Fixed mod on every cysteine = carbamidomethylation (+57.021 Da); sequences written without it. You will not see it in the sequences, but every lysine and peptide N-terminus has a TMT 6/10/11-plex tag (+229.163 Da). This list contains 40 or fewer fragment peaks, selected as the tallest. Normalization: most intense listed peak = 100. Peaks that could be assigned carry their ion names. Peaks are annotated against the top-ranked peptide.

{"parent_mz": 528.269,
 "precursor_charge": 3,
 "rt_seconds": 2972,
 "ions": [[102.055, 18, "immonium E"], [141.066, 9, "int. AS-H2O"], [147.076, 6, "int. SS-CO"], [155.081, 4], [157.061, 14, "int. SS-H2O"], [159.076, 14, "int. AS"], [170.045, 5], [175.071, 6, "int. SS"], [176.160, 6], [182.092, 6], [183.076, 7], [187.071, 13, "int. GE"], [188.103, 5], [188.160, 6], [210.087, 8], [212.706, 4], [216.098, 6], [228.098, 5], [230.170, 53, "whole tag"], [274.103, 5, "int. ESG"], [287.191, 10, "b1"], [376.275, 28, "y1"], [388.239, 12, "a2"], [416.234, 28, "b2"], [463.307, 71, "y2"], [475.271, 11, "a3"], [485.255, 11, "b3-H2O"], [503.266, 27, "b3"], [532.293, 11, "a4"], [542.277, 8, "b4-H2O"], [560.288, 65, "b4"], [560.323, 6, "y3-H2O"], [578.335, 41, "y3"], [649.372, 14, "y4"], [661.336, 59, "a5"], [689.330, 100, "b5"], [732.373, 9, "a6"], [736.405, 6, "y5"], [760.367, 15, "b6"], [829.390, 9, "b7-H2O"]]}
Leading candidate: GESGEASSADSK
Match confidence: 99%
Explained intensity: 92%; Backbone bonds with an ion: 11 of 11; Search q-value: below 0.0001; Protein match: LD15904p (pzg, Q9VP57); Location: 650-661; Species: Drosophila melanogaster; Stretches of unproven order: none

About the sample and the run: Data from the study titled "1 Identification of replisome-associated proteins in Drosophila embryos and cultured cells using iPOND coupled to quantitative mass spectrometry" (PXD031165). Species of origin: Drosophila melanogaster. Sample conditions: material: whole embryos; time: 3-5 h after egg laying (post-MZT); extract: iPOND streptavidin pull-down of EdU-labelled nascent chromatin; multiplexed conditions: EdU pulse and thymidine chase replicates. The proteins underwent trypsin digestion. Which fragmentation method? HCD.